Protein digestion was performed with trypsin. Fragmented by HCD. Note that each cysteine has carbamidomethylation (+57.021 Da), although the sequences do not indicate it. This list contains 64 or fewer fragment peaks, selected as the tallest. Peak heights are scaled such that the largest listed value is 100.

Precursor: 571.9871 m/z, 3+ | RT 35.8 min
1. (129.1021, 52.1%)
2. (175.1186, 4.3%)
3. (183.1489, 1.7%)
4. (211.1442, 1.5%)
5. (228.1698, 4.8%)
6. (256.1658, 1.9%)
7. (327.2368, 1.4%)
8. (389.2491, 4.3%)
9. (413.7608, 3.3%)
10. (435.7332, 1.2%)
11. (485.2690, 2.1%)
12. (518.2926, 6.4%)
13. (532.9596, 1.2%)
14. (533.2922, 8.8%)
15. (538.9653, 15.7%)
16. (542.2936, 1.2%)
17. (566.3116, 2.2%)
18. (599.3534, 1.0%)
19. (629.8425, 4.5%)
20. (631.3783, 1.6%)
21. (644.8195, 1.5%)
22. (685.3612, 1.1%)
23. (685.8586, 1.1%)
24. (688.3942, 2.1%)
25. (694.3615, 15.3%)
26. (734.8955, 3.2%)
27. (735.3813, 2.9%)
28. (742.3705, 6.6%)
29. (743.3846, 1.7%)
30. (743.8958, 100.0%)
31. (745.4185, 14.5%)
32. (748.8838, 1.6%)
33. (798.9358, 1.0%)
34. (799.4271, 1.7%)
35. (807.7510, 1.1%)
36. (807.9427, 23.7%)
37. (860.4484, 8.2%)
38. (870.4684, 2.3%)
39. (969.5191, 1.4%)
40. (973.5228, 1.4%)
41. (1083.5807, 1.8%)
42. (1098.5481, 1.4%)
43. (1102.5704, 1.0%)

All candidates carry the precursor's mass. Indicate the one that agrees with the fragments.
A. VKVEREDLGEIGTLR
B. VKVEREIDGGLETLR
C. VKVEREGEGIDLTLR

Answer: B

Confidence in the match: 99%
Annotation:
y1: 175.1186
b2-NH3: 211.1442
b2: 228.1698
b3: 327.2368
y3: 389.2491
b8++: 485.2690
y4: 518.2926
b10-H2O++: 533.2922
y14+++: 538.9653
b10++: 542.2936
p-NH3+++: 566.3116
y11++: 629.8425
y5: 631.3783
y12-H2O++: 685.3612
y12-NH3++: 685.8586
y6: 688.3942
y12++: 694.3615
y13-H2O++: 734.8955
y13-NH3++: 735.3813
y13++: 743.8958
y7: 745.4185
y14-H2O++: 798.9358
y14-NH3++: 799.4271
y14++: 807.9427
y8: 860.4484
b8: 969.5191
y9: 973.5228
b10: 1083.5807
y10: 1102.5704